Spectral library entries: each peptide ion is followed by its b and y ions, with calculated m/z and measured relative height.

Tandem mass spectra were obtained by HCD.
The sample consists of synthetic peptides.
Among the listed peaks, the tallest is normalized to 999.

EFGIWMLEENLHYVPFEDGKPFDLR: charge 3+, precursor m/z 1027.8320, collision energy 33
175.119;130 [y1]  277.118;130 [b2]  288.203;999 [y2]  334.140;340 [b3]
447.224;100 [b4]  633.303;40 [b5]  647.351;310 [y5]  660.833;80 [y11^2+]
832.468;410 [y7]  860.428;30 [y14^2+]  877.428;40 [b7]  947.495;130 [y8]
1003.479;30 [b16^2+]  1038.513;40 [y17^2+]  1076.537;80 [y9]  1103.034;30 [y18^2+]
1159.576;60 [y19^2+]  1223.605;60 [y10]  1225.096;80 [y20^2+]  1318.136;80 [y21^2+]
1320.658;819 [y11]  1419.727;210 [y12]  1582.790;140 [y13]  1719.849;70 [y14]

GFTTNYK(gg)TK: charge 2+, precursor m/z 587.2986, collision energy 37
147.113;190 [y1]  205.097;719 [b2]  248.160;420 [y2]  306.145;250 [b3]
384.206;20 [y5^2+]  434.730;40 [y6^2+]  490.298;999 [y3]  653.362;879 [y4]
767.405;889 [y5]  868.452;749 [y6]  969.500;559 [y7]

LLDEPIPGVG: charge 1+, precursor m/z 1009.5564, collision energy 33
175.108;40 [y2]  227.175;100 [b2]  232.129;30 [y3]  329.182;999 [y4]
342.202;240 [b3]  471.245;220 [b4]  539.319;170 [y6]  568.298;310 [b5]
681.382;140 [b6]  934.524;30 [b9]

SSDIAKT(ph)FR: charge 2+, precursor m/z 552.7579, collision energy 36
175.071;210 [b2]  175.119;210 [y1]  290.098;999 [b3]  316.152;60 [y4^2+]
322.187;480 [y2]  351.670;40 [y5^2+]  403.182;100 [b4]  408.212;50 [y6^2+]
465.726;20 [y7^2+]  474.219;60 [b5]  503.201;10 [y3]  509.242;30 [y8^2+]
631.296;30 [y4]  702.333;180 [y5]  815.418;70 [y6]  930.444;40 [y7]

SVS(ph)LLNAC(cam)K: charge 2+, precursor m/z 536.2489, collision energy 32
147.113;190 [y1]  187.108;470 [b2]  303.157;30 [y5^2+]  307.143;460 [y2]
354.106;130 [b3]  378.181;370 [y3]  492.223;859 [y4]  605.308;999 [y5]
718.392;260 [y6]  885.390;440 [y7]

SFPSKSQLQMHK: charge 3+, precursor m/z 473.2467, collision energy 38
147.113;999 [y1]  235.108;330 [b2]  284.172;749 [y2]  392.710;60 [y6^2+]
415.212;400 [y3]  436.226;90 [y7^2+]  500.274;240 [y8^2+]  543.271;270 [y4]
543.790;310 [y9^2+]  592.316;390 [y10^2+]  656.355;370 [y5]  784.413;190 [y6]
871.445;909 [y7]  999.540;140 [y8]  1086.572;290 [y9]

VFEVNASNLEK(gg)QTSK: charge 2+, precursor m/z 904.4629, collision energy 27
147.113;90 [y1]  234.145;170 [y2]  247.144;619 [b2]  335.193;210 [y3]
376.187;919 [b3]  463.251;230 [y4]  475.255;180 [b4]  589.298;60 [b5]
660.335;220 [b6]  667.339;170 [y11^2+]  705.389;300 [y5]  716.873;230 [y12^2+]
747.367;80 [b7]  781.394;270 [y13^2+]  834.432;380 [y6]  854.929;170 [y14^2+]
861.410;70 [b8]  947.516;220 [y7]  974.494;60 [b9]  1061.559;360 [y8]
1148.591;959 [y9]  1219.628;569 [y10]  1333.671;999 [y11]  1432.739;270 [y12]
1561.782;220 [y13]

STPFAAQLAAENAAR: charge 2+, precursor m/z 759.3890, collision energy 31
175.119;80 [y1]  189.087;60 [b2]  246.156;40 [y2]  286.140;20 [b3]
431.236;140 [y4]  433.208;50 [b4]  504.245;60 [b5]  560.279;160 [y5]
575.282;30 [b6]  631.316;440 [y6]  665.349;999 [y13^2+]  702.353;899 [y7]
703.341;210 [b7]  715.873;10 [y14^2+]  815.437;649 [y8]  816.425;210 [b8]
943.496;579 [y9]  1014.533;719 [y10]  1085.570;529 [y11]  1232.638;160 [y12]
1329.691;170 [y13]

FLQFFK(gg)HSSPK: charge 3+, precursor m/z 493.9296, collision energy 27
147.113;170 [y1]  244.166;270 [y2]  261.160;390 [b2]  331.198;100 [y3]
389.218;110 [b3]  399.217;100 [y6^2+]  418.230;130 [y4]  463.250;40 [b6^2+]
472.751;170 [y7^2+]  546.285;769 [y8^2+]  555.289;170 [y5]  610.315;999 [y9^2+]
666.857;629 [y10^2+]  797.426;90 [y6]  944.495;150 [y7]  1091.563;100 [y8]

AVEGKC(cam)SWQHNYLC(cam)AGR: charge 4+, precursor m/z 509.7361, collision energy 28
171.113;448 [b2]  175.119;52 [y1]  232.108;52 [y4^2+]  232.140;103 [y2]
300.155;34 [b3]  303.178;293 [y3]  463.208;844 [y4]  495.732;207 [y8^2+]
559.762;52 [y9^2+]  560.589;86 [y13^3+]  576.292;293 [y5]  579.596;413 [y14^3+]
592.269;17 [b10^2+]  622.611;999 [y15^3+]  649.291;207 [b11^2+]  652.801;69 [y10^2+]
655.633;258 [y16^3+]  696.317;207 [y11^2+]  730.822;241 [b12^2+]  732.334;34 [b7]
739.356;207 [y6]  776.333;310 [y12^2+]  787.364;52 [b13^2+]  840.380;17 [y13^2+]
853.398;241 [y7]  868.891;69 [y14^2+]  990.457;69 [y8]

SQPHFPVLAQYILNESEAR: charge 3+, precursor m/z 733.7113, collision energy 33
175.119;100 [y1]  216.098;120 [b2]  246.156;140 [y2]  375.199;40 [y3]
397.203;40 [b7^2+]  450.210;70 [b4]  453.745;70 [b8^2+]  462.231;200 [y4]
489.264;130 [b9^2+]  553.293;170 [b10^2+]  591.273;170 [y5]  597.278;240 [b5]
634.825;140 [b11^2+]  694.331;20 [b6]  705.316;739 [y6]  793.399;220 [b7]
818.400;999 [y7]  906.483;230 [b8]  931.484;470 [y8]  977.520;240 [b9]
1094.548;310 [y9]  1105.579;270 [b10]  1222.606;60 [y10]  1268.642;90 [b11]
1293.643;30 [y11]  1381.726;20 [b12]

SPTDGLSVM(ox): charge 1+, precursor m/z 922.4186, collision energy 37
166.053;999 [y1]  185.092;390 [b2]  265.122;360 [y2]  286.140;340 [b3]
352.154;110 [y3]  401.167;320 [b4]  458.188;500 [b5]  465.238;20 [y4]
571.272;220 [b6]  658.304;90 [b7]  757.373;10 [b8]  835.387;10 [y8]